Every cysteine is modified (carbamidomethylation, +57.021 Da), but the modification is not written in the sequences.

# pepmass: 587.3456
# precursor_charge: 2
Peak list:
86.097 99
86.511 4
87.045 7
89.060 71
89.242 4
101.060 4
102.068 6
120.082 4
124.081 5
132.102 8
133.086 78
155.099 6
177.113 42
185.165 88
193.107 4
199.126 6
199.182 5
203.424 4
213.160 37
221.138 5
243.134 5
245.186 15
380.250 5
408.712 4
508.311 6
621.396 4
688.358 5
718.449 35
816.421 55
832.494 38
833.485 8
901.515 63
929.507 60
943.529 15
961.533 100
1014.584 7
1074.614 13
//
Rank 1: no confident match

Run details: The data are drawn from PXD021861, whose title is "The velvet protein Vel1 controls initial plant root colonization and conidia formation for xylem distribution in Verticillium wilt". The sample was obtained from Verticillium dahliae JR2. Cleaved with trypsin. Acquisition instrument: Q Exactive HF. Multiply charged fragments may be listed at their singly charged m/z, since the data were charge-deconvoluted.